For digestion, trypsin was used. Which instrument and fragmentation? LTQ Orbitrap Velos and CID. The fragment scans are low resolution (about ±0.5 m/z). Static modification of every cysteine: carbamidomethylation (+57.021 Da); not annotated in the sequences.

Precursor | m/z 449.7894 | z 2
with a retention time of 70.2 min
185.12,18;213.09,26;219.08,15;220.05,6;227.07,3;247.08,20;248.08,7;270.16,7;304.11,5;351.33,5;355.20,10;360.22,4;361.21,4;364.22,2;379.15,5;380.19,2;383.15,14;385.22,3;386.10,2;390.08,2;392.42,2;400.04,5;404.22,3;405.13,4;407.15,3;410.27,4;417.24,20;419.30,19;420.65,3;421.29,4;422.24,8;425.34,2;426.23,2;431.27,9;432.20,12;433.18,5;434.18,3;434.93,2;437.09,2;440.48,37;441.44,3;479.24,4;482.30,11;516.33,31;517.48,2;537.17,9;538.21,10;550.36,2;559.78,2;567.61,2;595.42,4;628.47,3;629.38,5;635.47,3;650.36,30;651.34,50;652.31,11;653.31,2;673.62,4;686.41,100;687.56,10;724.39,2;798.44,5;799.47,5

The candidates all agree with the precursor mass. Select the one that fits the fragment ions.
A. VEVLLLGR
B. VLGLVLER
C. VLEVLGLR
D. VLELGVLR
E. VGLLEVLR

The answer is B.

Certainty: 99%
Labelled peaks: 686.41 = y6 | 440.48 = precursor-H2O^2 | 516.33 = y4 | 213.09 = b2 | 417.24 = y3 | 185.12 = a2 | 383.15 = b4 | 482.30 = b5 | 687.56 = y6 13C | 270.16 = b3 | 304.11 = y2 | 629.38 = y5 | 595.42 = b6 | 724.39 = b7 | 517.48 = y4 13C